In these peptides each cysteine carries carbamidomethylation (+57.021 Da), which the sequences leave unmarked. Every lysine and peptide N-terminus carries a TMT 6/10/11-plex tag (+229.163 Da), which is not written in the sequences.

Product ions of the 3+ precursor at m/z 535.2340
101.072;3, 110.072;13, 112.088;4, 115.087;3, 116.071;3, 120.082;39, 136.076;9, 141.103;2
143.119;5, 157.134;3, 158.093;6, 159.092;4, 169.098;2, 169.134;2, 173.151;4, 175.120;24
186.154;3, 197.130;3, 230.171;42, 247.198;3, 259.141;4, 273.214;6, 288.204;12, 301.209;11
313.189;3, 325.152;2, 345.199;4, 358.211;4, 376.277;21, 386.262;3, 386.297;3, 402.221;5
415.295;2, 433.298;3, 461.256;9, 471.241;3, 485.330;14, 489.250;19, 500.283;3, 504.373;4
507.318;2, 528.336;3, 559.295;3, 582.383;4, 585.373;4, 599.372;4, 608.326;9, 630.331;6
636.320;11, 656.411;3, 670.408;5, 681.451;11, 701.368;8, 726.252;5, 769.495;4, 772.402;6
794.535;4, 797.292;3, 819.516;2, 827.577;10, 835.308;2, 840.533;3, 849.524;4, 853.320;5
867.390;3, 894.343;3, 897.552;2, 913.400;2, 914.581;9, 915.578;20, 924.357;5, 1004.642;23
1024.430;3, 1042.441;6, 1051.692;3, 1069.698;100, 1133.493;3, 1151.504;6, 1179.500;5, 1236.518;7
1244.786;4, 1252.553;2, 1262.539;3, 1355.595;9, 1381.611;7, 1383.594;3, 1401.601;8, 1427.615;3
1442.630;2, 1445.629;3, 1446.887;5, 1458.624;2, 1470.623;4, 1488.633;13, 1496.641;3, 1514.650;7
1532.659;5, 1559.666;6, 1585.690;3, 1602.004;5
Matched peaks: 345.199 b1, 402.221 b2, 489.250 b3, 636.320 b4, 1042.441 b8, 1179.500 b9, 1427.615 b11, 1514.650 b12, 853.320 y8-18, 471.241 b3-18, 1024.430 b8-18, 1262.539 b10-18, 1496.641 b12-18, 461.256 a3, 608.326 a4, 1151.504 a9, 110.072 imm(H), 120.082 imm(F), 230.171 intact tag
Interpretation: DGSFPAAEHTFSA plus a calcium ion in place of two protons (+37.947 Da), site not determined
ID confidence: 60%

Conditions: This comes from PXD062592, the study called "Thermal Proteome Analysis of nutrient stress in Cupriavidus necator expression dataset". Sample: Cupriavidus necator H16. Cells lysed in urea or heated over a 30–100 °C gradient then lysed; tryptic digestion, TMT-10plex labelling for thermal profiling; nano-LC C18, 300 min gradient; Q Exactive positive mode, top-12 DDA HCD; MaxQuant search. Sample conditions: strain: H16; material: cells. Cleaved with trypsin. MS/MS acquired on Q Exactive. Peaks come from MaxQuant's processed lists, in which most multiply charged fragments are given as 1+.